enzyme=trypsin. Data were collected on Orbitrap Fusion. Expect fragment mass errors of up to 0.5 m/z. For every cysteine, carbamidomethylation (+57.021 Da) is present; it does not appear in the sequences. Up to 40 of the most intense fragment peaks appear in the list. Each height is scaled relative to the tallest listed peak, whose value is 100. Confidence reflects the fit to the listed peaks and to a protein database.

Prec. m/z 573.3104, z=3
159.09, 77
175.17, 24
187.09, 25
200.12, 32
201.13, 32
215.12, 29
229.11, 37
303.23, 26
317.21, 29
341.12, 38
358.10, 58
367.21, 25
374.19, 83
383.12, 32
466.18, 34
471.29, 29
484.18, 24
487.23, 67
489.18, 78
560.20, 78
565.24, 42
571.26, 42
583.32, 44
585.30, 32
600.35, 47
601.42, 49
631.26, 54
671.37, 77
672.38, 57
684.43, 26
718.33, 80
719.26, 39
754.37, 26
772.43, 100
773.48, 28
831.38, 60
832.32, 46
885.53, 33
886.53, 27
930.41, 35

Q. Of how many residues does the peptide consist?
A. Its length is 16 residues.

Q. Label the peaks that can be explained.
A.
y3++ 159.09
b2+ 229.11
y3+ 317.21
b3+ 358.10
b4+ 471.29
y5+ 487.23
y11++ or b10++ 560.20
y6+ 600.35
y7+ 671.37
y8+ 772.43
y8+ M+1 773.48
y9+ 885.53

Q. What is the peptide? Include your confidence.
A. NNEIQSM[Oxidation]ITALGLGIK
Confidence: firm
Also possible: -